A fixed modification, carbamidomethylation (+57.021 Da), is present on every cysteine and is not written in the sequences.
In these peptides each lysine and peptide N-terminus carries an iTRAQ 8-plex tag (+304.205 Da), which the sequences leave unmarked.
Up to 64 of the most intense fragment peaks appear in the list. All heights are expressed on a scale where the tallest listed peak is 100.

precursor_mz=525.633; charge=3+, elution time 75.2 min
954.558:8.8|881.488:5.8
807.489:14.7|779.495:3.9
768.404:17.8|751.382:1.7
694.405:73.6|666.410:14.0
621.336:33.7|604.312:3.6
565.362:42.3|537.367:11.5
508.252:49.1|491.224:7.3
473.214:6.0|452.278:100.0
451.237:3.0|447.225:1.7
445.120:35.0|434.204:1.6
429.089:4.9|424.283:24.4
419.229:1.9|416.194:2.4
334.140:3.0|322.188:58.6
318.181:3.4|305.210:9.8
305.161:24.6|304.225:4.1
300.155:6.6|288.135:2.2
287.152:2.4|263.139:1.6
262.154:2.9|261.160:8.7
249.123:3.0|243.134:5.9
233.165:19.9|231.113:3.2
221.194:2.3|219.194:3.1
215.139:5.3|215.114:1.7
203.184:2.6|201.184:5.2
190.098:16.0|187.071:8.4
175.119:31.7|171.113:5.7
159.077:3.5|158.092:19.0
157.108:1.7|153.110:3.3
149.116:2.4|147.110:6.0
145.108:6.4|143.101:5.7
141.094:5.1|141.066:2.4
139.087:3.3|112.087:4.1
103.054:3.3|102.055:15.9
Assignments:
imm. E: 102.055
imm. R-NH3: 112.087
y1-H2O+: 157.108
y1-NH3+: 158.092
internal-GE-CO: 159.077
internal-LG: 171.113
y1+: 175.119
internal-GE: 187.071
internal-LE-CO: 215.139
internal-LF-CO: 233.165
internal-LE: 243.134
internal-LF: 261.160
internal-LGE: 300.155
y2-NH3+: 305.161
tag ion: 305.210
internal-FLG: 318.181
y2+: 322.188
internal-GEF: 334.140
a1+: 424.283
y3-NH3+: 434.204
internal-FLGE: 447.225
b1+: 452.278
y4-NH3+: 491.224
y4+: 508.252
a2+: 537.367
b2+: 565.362
y5-NH3+: 604.312
y5+: 621.336
a3+: 666.410
b3+: 694.405
y6-NH3+: 751.382
y6+: 768.404
a4+: 779.495
b4+: 807.489
y7+: 881.488
b5+: 954.558
Putative peptide: FLELFLGEFR - 99%
PTMs: only the fixed ones
Chemical formula: C70[13C]7H115N16[15N]O18
Theoretical neutral mass: 1573.8811 Da
Precursor neutral mass: 1573.877 Da
Residues whose order the peaks leave open: G7-E8

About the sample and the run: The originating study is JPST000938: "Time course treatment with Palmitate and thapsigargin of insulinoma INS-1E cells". Material from Rattus rattus was analysed. Sample conditions: material: INS-1E insulinoma cells; strain: INS-1E. The peptides result from digestion with trypsin. Note that the data were acquired on LTQ Orbitrap Velos with HCD fragmentation.